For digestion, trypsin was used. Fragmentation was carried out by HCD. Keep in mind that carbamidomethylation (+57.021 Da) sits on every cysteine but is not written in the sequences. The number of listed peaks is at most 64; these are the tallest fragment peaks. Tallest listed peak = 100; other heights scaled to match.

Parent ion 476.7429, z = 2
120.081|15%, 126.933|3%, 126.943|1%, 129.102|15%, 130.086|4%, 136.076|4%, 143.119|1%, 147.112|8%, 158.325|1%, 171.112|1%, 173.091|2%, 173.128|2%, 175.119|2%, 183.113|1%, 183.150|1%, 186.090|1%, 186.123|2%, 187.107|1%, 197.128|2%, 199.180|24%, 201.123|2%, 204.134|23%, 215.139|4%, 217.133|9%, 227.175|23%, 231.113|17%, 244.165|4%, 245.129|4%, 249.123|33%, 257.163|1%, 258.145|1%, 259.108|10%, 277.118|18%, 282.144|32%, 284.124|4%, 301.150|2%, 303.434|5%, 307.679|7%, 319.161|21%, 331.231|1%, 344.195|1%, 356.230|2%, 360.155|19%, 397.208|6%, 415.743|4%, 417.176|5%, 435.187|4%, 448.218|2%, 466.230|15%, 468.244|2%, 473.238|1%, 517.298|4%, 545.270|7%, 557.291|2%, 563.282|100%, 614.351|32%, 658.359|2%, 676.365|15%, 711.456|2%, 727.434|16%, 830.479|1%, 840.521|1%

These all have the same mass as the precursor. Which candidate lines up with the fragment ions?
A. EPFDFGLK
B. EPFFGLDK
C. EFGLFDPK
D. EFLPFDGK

Option D, EFLPFDGK. Ion types: b and y; matched: 1 for A, 1 for B, 4 for C and 8 for D.

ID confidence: very high, 99%
Peak identities: 120.081 [imm(F)]; 129.102 [y1-H2O]; 130.086 [y1-NH3]; 147.112 [y1]; 186.123 [y2-H2O]; 187.107 [y2-NH3]; 204.134 [y2]; 217.133 [internal-PF-CO]; 245.129 [internal-PF]; 249.123 [a2]; 259.108 [b2-H2O]; 277.118 [b2]; 282.144 [y5 2+]; 301.150 [y3-H2O]; 319.161 [y3]; 360.155 [internal-PFD]; 417.176 [internal-PFDG]; 448.218 [y4-H2O]; 466.230 [y4]; 473.238 [internal-LPFD]; 545.270 [y5-H2O]; 563.282 [y5]; 658.359 [y6-H2O]; 676.365 [y6]